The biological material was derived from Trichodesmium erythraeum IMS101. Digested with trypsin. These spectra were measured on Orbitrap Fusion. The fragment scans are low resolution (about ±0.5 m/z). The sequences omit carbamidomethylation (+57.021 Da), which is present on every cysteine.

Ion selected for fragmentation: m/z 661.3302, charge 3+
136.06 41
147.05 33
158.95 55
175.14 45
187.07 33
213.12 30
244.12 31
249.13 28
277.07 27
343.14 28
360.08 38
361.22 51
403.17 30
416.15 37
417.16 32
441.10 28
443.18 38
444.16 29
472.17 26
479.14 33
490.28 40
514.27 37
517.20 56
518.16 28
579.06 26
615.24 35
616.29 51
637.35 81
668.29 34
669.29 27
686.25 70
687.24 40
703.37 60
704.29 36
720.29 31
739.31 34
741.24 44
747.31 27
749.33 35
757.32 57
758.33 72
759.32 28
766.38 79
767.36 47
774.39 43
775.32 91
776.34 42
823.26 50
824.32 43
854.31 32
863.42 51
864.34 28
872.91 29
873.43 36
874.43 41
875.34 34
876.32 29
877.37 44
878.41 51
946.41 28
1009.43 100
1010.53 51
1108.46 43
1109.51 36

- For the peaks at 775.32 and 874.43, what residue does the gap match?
  Delta = 99.11; match: valine (V) (residue mass 99.07).

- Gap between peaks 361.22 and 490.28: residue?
  Gap: 129.06 | Match: glutamate (E) | Residue mass: 129.04

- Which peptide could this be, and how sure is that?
  APDFTATAVVDQEFETIK 98%

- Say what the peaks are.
  m/z 147.05: y1
m/z 343.14: y3-H2O
m/z 361.22: y3
m/z 472.17: y4-H2O
m/z 490.28: y4
m/z 637.35: y5
m/z 686.25: b7-H2O
m/z 687.24: b7-H2O 13C
m/z 747.31: a8 or b14^2
m/z 757.32: b8-H2O
m/z 766.38: y6
m/z 767.36: y6 13C
m/z 775.32: b8
m/z 874.43: b9
m/z 1009.43: y8
m/z 1010.53: y8 13C
m/z 1108.46: y9
m/z 1109.51: y9 13C

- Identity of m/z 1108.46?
  mz=1108.46; ion=y9; description=the last 9 residues (VDQEFETIK), charge 1+